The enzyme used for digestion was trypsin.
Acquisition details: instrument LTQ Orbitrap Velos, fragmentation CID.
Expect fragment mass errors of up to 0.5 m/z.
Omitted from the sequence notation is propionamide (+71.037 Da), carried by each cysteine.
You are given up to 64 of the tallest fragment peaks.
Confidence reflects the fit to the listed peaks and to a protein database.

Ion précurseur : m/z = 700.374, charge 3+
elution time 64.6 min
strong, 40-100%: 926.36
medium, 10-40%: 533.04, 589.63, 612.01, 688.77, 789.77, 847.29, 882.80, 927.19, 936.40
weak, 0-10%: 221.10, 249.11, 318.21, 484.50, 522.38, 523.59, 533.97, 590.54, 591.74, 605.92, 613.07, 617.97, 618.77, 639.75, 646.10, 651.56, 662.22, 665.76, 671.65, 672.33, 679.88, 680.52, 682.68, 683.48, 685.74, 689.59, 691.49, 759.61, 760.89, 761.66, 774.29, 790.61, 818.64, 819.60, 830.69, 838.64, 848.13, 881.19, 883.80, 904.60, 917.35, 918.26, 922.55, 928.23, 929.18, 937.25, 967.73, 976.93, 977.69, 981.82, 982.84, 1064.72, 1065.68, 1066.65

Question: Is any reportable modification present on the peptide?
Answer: Modifications to report: none.

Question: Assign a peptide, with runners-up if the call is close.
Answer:
- FTSADGETLLPHALISIEGK: very high

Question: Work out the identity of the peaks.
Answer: 533.04 is y5, 589.63 is y11^2, 760.89 is y14^2, 789.77 is y15^2, 847.29 is y16^2, 882.80 is y17^2, 926.36 is y18^2, 249.11 is b2, 612.01 is y18-NH3^3 or y18-H2O^3, 917.35 is y18-NH3^2 or y18-H2O^2, 533.97 is y5 isotope

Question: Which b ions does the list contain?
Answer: b2.